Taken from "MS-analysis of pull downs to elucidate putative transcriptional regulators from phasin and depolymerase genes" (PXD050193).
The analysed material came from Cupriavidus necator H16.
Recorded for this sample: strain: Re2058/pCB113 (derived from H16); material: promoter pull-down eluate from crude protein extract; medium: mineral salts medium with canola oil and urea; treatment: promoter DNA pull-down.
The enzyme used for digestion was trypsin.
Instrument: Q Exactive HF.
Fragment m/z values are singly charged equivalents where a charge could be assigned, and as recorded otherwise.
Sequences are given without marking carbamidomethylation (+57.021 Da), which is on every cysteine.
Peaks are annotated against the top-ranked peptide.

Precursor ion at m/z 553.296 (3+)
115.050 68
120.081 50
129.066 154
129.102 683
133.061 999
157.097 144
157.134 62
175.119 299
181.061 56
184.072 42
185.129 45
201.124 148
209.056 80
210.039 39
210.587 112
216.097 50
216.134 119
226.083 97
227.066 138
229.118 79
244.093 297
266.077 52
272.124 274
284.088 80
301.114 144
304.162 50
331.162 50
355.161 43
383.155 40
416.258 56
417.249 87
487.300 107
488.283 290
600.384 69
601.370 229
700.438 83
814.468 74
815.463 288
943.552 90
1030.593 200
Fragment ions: 175.119 -> y1 +R, 304.162 -> y2 +Q[+0.9840], 417.249 -> y3 +L, 488.283 -> y4 +A, 601.370 -> y5 +L, 700.438 -> y6 +V, 815.463 -> y7 +D, 943.552 -> y8 +K, 1030.593 -> y9 +S, 244.093 -> b2 +DQ, 301.114 -> b3 +G, 226.083 -> b2-H2O, 227.066 -> b2-NH3, 284.088 -> b3-NH3, 383.155 -> b4-NH3, 216.097 -> a2, 129.102 -> GV-CO internal, 157.097 -> GV internal, 157.134 -> LA-CO internal, 185.129 -> LA internal, 201.124 -> LS internal, 216.134 -> SK internal, 229.118 -> DL internal, 272.124 -> GVD internal, 331.162 -> SKD internal
Peptide candidates: {"DQGVDLSKDVLALQ[+0.9840]R": 0.99}
Mods: deamidation on Q14
Chemical formula: C70H120N20O26
Theoretical neutral mass: 1656.8683 Da
Matched intensity: 67%
Cleavages seen: 11 of 14
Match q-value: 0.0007
From protein: Chaperone protein DnaK (dnaK, Q0K757)
Species: Cupriavidus necator
Observed mass: 1656.866 Da
Residues the ladder does not order: D1-Q2, V4-L6